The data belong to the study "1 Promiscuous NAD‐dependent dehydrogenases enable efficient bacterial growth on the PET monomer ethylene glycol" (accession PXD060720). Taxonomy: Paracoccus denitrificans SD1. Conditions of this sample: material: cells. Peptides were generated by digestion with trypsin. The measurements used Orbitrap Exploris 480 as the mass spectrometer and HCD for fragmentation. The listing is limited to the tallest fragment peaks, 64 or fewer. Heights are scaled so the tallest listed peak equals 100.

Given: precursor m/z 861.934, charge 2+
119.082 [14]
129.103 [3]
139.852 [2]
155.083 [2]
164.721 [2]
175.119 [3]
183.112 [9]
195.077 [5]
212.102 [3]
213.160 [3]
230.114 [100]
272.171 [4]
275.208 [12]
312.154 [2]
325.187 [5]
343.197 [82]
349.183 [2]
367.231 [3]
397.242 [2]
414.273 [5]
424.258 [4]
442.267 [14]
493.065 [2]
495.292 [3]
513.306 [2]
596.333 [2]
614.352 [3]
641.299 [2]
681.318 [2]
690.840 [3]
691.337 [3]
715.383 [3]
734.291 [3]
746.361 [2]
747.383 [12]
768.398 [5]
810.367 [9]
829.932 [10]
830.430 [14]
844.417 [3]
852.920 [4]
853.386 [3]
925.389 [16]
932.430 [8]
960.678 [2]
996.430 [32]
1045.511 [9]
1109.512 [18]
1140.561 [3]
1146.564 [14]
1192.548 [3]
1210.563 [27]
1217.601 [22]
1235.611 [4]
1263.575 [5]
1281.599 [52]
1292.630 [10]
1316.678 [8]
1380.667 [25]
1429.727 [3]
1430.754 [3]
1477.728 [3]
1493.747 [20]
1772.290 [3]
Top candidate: TQLVATLADEM[+15.9949]GSDKK
Match confidence: 99%
Not ruled out: none in contention
Monoisotopic mass: 1721.8506 Da
Intensity explained: 84%
Bond coverage: 10 of 15
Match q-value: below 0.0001
Protein match: Histone family protein DNA-binding protein (Pden_0405, A1AZ25)
Taxon: Paracoccus denitrificans
Measured neutral mass: 1721.853 Da
Order taken from the database: T1-Q2, M11-D14
Annotation:
  275.21 y2
  681.32 y6
  810.37 y7
  925.39 y8
  996.43 y9
  1109.51 y10
  1210.56 y11
  1281.60 y12
  641.30 y12^2
  1380.67 y13
  690.84 y13^2
  1493.75 y14
  747.38 y14^2
  230.11 b2
  343.20 b3
  442.27 b4
  513.31 b5
  614.35 b6
  129.10 y1-18
  932.43 y9-64
  1045.51 y10-64
  1146.56 y11-64
  1192.55 y11-18
  1217.60 y12-64
  1263.58 y12-18
  715.38 y14-64^2
  212.10 b2-18
  325.19 b3-18
  424.26 b4-18
  495.29 b5-18
  596.33 b6-18
  414.27 a4
  829.93 parent-64^2
  852.92 parent-18^2
  213.16 LV internal
  691.34 y13^2 iso1
  830.43 parent-64^2 iso1